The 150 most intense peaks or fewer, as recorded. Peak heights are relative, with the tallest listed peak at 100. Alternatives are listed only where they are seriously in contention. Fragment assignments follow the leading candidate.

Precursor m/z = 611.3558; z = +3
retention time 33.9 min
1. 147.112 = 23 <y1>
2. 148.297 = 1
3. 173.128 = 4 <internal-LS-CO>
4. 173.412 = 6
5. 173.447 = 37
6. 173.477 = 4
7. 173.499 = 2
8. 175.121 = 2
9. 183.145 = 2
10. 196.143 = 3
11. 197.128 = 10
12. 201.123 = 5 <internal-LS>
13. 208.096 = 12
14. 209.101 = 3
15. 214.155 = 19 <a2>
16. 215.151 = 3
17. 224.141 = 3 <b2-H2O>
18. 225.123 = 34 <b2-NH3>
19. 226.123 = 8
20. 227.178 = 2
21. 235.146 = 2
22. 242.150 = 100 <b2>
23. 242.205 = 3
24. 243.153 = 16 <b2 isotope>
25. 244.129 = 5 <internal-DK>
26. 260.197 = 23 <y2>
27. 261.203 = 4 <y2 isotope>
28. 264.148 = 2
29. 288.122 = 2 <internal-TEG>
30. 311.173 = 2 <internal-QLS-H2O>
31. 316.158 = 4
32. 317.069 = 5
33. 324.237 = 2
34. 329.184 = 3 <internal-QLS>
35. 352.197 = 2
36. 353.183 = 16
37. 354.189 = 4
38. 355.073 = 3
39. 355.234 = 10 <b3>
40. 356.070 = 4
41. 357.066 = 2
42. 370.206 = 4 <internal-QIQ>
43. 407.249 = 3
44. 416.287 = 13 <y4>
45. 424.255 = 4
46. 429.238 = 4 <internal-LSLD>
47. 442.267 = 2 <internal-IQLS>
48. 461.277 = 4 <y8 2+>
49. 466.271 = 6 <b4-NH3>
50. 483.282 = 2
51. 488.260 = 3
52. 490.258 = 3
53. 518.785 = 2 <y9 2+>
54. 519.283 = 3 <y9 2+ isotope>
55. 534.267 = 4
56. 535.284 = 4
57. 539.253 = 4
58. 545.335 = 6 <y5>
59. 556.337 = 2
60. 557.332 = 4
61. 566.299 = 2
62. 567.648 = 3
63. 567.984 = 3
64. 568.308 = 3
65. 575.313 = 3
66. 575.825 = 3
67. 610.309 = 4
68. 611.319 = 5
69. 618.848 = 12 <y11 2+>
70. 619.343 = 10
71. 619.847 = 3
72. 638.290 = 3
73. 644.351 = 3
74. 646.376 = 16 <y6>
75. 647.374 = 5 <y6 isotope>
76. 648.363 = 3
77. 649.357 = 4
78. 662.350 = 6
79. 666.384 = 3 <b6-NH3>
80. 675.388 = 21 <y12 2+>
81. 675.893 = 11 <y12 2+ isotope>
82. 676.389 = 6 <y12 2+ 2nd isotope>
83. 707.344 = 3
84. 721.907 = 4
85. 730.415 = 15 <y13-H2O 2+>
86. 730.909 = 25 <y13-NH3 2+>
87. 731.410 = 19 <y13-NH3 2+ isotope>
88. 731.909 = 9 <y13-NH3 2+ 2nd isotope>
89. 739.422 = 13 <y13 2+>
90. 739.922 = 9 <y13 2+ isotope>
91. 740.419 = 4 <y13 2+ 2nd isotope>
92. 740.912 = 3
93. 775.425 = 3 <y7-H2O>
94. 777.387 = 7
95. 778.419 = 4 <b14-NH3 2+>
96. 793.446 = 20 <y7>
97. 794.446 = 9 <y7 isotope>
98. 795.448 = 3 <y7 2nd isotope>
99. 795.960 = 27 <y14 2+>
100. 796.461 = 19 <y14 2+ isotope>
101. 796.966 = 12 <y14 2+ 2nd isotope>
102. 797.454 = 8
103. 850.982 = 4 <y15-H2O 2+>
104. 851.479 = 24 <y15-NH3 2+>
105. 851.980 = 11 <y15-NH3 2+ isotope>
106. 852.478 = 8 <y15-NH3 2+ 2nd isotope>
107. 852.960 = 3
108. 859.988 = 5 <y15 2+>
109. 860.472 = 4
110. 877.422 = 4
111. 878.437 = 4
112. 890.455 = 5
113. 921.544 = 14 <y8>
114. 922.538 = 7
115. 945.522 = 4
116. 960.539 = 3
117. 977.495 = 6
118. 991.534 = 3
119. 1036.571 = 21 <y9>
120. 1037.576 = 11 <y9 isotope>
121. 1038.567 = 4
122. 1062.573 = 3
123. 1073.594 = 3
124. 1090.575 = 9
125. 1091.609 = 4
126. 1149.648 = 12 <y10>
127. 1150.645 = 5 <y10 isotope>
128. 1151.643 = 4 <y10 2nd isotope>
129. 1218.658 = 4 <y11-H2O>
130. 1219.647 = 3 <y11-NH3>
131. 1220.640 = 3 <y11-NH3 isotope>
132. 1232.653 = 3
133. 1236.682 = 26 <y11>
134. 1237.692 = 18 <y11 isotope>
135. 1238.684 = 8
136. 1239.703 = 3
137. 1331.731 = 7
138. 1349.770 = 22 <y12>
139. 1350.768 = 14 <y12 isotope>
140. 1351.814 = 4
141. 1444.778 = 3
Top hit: LQIQLSLDKFTEGVIK
Probability: 0.99
Calculated monoisotopic mass: 1831.0455 Da; Share of listed intensity explained: 69%; Bonds covered: 14 of 15; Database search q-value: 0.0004; Protein: C4-dicarboxylate anaerobic carrier (HMPREF0397_1069, D5RCY4); Observed mass: 1831.046 Da; Residues whose order the peaks leave open: G13-V14

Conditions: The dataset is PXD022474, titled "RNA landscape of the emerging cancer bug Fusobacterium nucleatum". The sample derives from Fusobacterium nucleatum subsp. nucleatum ATCC 23726. Sample details: strain: ATCC 23726. Proteolysis was carried out with trypsin. Instrument: Orbitrap Fusion (fragmentation by HCD).